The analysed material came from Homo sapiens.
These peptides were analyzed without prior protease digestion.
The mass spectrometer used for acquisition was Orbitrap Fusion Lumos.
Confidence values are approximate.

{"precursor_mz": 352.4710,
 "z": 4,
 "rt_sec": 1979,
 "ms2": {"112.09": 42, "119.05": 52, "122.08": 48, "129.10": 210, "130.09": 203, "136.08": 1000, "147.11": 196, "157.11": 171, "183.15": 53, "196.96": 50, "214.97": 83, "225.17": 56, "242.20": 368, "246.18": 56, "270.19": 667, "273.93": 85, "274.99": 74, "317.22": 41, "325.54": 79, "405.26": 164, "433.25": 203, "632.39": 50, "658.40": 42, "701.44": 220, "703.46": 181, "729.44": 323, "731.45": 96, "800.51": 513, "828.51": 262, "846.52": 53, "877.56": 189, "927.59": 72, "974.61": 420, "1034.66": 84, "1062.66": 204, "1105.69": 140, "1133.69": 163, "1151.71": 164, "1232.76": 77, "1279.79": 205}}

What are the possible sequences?
RLYPLRKYAVK
Reliability: 99%
Other candidates: none close

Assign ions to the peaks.
112.09 imm. R-NH3, 129.10 y1-H2O, 130.09 y1-NH3, 136.08 imm. Y, 147.11 y1, 242.20 a2, 246.18 y2, 270.19 b2, 317.22 y3, 325.54 y8(3+), 405.26 a3, 433.25 b3, 658.40 int(PLRKY), 729.44 int(PLRKYA), 877.56 y7, 927.59 b7, 974.61 y8

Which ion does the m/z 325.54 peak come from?
mz=325.54; ion=y8(3+); description=the last 8 residues (PLRKYAVK), charge 3+

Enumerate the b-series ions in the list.
b2, b3 and b7.